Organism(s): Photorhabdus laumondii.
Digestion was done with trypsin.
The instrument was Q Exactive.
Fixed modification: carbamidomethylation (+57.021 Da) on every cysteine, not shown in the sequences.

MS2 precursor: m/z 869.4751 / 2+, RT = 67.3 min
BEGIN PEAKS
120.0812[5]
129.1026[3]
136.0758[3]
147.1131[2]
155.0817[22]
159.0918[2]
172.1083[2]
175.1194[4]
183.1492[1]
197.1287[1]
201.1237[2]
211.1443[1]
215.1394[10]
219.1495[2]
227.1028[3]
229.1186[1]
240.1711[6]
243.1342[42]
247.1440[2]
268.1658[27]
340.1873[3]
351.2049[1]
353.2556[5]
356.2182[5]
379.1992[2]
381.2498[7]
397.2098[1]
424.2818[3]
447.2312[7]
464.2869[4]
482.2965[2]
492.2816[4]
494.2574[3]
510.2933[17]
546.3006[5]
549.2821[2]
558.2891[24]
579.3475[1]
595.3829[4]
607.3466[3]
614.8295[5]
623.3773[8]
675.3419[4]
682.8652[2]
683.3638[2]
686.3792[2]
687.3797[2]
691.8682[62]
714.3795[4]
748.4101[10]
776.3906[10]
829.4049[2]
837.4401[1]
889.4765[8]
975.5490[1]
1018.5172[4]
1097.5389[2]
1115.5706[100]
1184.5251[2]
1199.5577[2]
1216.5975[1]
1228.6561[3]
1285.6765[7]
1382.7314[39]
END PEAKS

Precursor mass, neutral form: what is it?
Neutral mass = 2 × (m/z − 1.00728) = 1736.936 Da.

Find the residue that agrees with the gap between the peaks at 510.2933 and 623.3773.
Peak-to-peak difference 113.0840; matches leucine or isoleucine (L/I), residue mass 113.0841.

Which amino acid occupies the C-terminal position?
Arginine, i.e. R.

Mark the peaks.
155.0817	internal PG
175.1194	y1
183.1492	internal IP-CO
201.1237	internal EV-CO
211.1443	internal IP
215.1394	a2
227.1028	internal PE
229.1186	internal EV
243.1342	b2
268.1658	internal IPG
340.1873	internal EIP
356.2182	b3
381.2498	internal IPGL
397.2098	internal EIPG
447.2312	y4
482.2965	a5
492.2816	b5-H2O
494.2574	internal PGLPE
510.2933	b5
546.3006	y5
549.2821	y10-H2O 2+
558.2891	y10 2+
595.3829	a6
607.3466	internal PGLPEL
614.8295	y11 2+
623.3773	b6
675.3419	y6
682.8652	y13-H2O 2+
683.3638	y13-H2O 2+ M+1
691.8682	y13 2+
748.4101	y14 2+
776.3906	y7
889.4765	y8
1018.5172	y9
1115.5706	y10
1228.6561	y11
1285.6765	y12
1382.7314	y13

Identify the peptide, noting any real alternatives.
LEIPGLPELTEVGSQR, confident, 99%

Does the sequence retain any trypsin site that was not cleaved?
No missed cleavages.

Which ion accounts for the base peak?
m/z: 1115.5706 | Ion: y10 | Description: the last 10 residues (PELTEVGSQR), charge 1+

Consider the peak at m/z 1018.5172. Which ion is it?
The m/z 1018.5172 peak is y9, meaning the last 9 residues (ELTEVGSQR), charge 1+.

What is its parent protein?
beta-N-acetylhexosaminidase (GPY51_11985, A0A6L9JNV1), residues 384 to 399.